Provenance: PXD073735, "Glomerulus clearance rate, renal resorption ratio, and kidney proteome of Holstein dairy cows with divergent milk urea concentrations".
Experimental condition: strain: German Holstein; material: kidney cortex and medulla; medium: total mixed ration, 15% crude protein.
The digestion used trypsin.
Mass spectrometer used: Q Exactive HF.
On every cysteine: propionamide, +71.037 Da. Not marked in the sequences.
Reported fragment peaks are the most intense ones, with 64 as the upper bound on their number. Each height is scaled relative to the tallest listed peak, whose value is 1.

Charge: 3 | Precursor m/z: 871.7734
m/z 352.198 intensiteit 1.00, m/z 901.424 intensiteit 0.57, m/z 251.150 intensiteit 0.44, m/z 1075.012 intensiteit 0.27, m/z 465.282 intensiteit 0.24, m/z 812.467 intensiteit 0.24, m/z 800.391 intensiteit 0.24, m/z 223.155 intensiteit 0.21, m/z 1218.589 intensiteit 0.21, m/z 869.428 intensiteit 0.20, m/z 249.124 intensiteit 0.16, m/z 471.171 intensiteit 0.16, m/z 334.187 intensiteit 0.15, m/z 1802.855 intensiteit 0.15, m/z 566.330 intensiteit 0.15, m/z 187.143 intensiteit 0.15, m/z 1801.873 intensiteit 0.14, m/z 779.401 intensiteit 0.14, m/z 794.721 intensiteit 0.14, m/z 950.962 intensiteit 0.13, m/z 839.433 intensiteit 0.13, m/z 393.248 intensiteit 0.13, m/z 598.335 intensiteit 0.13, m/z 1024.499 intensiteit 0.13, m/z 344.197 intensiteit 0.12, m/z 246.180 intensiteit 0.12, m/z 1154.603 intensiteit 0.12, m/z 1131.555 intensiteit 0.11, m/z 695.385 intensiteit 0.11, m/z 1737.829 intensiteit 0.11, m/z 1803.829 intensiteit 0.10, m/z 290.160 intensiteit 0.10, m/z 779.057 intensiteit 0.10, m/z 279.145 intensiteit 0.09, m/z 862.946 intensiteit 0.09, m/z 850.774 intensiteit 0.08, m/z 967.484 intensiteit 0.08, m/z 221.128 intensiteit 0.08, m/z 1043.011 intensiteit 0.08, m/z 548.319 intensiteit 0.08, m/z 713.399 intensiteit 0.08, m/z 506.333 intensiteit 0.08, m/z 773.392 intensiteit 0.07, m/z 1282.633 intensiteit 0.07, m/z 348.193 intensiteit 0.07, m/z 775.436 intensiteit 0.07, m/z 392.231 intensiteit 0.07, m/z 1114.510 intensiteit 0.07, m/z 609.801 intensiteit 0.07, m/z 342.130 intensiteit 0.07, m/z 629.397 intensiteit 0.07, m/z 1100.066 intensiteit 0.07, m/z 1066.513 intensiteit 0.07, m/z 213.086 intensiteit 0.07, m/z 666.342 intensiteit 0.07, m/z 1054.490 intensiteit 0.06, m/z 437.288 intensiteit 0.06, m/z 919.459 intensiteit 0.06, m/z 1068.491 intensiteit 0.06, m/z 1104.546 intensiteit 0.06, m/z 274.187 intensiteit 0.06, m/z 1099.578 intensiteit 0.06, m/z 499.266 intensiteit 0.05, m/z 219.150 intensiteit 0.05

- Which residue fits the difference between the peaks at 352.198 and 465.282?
  They sit 113.084 apart, and that matches leucine or isoleucine (L/I) (residue mass 113.084).

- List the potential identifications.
  TIHLTFVPDEEIGGHQGM[Oxidation]ELFVK
Estimated confidence: 0.99

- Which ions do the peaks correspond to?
  * 187.143 = a2+
* 213.086 = internal PD
* 221.128 = internal TF-CO
* 223.155 = internal IH-CO
* 246.180 = y2+
* 249.124 = internal TF
* 251.150 = internal IH
* 334.187 = b3-H2O+
* 342.130 = internal PDE
* 344.197 = internal FVP
* 348.193 = b6-H2O++
* 352.198 = b3+
* 393.248 = y3+
* 437.288 = a4+
* 465.282 = b4+
* 471.171 = internal PDEE
* 499.266 = internal HLTF
* 506.333 = y4+
* 548.319 = b5-H2O+
* 566.330 = b5+
* 609.801 = y11++
* 666.342 = y12++
* 695.385 = b6-H2O+
* 713.399 = b6+
* 775.436 = y7-CH4SO+
* 800.391 = y21+++
* 812.467 = b7+
* 839.433 = y7+
* 869.428 = y16-CH4SO++
* 901.424 = y16++
* 950.962 = y17++
* 967.484 = y8+
* 1024.499 = y18++
* 1043.011 = y19-CH4SO++
* 1054.490 = b19++
* 1066.513 = y19-NH3++
* 1075.012 = y19++
* 1104.546 = y9+
* 1131.555 = y20++
* 1218.589 = y11+
* 1282.633 = b11+